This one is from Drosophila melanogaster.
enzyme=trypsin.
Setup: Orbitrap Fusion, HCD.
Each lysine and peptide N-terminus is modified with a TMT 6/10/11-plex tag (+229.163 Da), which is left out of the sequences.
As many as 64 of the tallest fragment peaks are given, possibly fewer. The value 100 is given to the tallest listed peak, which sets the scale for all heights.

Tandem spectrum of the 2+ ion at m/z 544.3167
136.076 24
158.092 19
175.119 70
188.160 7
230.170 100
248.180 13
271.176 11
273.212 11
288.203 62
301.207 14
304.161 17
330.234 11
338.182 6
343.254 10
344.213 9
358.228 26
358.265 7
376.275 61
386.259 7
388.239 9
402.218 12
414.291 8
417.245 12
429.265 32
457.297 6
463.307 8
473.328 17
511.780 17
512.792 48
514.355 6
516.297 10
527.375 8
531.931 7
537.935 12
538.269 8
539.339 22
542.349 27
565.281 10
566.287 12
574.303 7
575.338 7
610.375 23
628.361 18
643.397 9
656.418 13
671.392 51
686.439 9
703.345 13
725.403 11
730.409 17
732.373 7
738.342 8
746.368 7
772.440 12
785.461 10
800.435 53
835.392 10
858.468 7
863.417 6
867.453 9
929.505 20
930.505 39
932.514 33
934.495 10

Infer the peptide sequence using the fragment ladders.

Precursor m/z = 544.3167, charge = 2+, neutral mass = 1086.619 Da.

The y-ion series, read from the C-terminus, with a start of 19.018 (water plus a proton):
y1 175.119: +156.101 = R
y2 288.203: +113.084 = L/I
y3 417.245: +129.042 = E
y(n) 730.409: +313.164 = a gap that this step does not resolve
Gap between the last y ion and the whole peptide (MH+): 357.22 = Q with the terminal +229.16

b series, N-terminal residue first, counted from a proton (1.007):
b1 358.228: +357.221 = Q with the terminal +229.16
b2 429.265: +71.037 = A
b3 542.349: +113.084 = L/I
b4 671.392: +129.043 = E
b5 800.435: +129.043 = E
From the last b ion to the whole peptide (MH+, less water): 269.18 = a gap that fits L/I + R (order open)

For the matched peptide, QALEELR, the calculated mass is 1086.624 Da. Note that the steps do not separate L from I.

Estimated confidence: high
Annotated peaks:
230.170,whole tag
175.119,y1
288.203,y2
800.435,b5
671.392,b4
429.265,b2
542.349,b3
358.228,b1
158.092,y1-NH3
730.409,y6
772.440,a5
417.245,y3
271.176,y2-NH3
330.234,a1
643.397,a4
514.355,a3